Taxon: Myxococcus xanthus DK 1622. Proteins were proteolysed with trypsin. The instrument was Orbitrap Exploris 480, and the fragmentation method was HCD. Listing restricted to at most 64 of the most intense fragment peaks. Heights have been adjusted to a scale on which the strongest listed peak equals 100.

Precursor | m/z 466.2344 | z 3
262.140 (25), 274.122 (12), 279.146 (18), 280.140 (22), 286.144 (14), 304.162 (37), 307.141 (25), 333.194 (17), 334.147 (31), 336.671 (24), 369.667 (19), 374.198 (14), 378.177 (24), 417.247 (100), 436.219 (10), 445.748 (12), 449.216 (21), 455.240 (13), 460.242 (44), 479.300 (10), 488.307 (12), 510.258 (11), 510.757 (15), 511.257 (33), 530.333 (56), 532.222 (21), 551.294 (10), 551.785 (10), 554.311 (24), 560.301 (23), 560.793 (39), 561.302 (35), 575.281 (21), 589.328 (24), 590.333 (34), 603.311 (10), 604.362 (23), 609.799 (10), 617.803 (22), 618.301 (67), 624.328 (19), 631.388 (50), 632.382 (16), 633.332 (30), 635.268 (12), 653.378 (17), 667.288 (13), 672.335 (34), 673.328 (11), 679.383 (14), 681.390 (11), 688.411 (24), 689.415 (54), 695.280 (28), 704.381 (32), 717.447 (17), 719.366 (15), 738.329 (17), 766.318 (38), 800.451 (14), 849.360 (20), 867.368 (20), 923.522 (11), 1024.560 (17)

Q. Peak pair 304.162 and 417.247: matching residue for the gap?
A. Here the gap is 113.085, a match for leucine or isoleucine (L/I) with its residue mass of 113.084.

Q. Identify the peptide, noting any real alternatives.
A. MERDYATLLER - 99%

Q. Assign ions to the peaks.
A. 304.162 (y2) | 417.247 (y3) | 530.333 (y4) | 532.222 (b4) | 560.301 (y9-17^2) | 624.328 (y10-18^2) | 631.388 (y5) | 633.332 (y10^2) | 667.288 (a5) | 695.280 (b5) | 738.329 (a6) | 766.318 (b6) | 849.360 (b7-18) | 867.368 (b7)